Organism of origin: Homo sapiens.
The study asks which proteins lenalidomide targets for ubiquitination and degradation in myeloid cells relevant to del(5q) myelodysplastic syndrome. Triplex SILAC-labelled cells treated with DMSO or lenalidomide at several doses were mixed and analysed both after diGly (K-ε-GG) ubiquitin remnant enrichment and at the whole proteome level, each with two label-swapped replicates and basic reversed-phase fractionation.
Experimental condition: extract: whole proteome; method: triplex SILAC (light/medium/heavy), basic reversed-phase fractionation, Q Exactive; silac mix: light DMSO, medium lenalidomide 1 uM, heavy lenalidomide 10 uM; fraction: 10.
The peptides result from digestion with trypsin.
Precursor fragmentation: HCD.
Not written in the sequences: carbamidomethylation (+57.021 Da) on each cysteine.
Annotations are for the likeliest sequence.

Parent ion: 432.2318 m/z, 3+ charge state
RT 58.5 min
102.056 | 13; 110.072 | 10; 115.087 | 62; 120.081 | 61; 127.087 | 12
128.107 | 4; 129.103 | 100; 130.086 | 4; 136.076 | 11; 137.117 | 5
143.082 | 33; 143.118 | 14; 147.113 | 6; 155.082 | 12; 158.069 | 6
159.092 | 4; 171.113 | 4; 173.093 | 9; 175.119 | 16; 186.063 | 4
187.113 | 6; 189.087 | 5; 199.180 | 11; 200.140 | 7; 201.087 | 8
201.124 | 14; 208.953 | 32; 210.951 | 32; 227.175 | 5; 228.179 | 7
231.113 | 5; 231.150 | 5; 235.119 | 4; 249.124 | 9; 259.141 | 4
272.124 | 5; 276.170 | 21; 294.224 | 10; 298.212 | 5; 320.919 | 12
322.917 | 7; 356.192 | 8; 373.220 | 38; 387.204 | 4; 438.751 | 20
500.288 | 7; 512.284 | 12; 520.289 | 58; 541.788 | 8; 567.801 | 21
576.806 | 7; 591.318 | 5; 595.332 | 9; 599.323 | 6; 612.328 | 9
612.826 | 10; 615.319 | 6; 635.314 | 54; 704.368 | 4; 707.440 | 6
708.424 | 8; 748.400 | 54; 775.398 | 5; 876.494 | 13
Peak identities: 115.087 [a2], 120.081 [F immonium], 520.289 [y4], 635.314 [y5], 748.400 [y6], 373.220 [y3], 143.082 [b2], 276.170 [y2], 567.801 [y9-H2O++], 438.751 [y7++], 175.119 [y1], 102.056 [E immonium], 876.494 [y7], 512.284 [y8++], 612.826 [y10++ 13C], 612.328 [y10++], 173.093 [internal AE-CO], 201.087 [internal AE], 356.192 [y3-NH3], 576.806 [y9++], 187.113 [y3++], 775.398 [b7], 272.124 [b3], 259.141 [y2-NH3]
Likeliest peptide: AAEFKIDFPTR
Confidence: 99%
PTMs: none
Molecular formula: C60H91N15O17
Calculated monoisotopic mass: 1293.6717 Da
Bonds covered: 10 of 10
Species: Homo sapiens
Neutral mass: 1293.674 Da
Residues the ladder does not order: none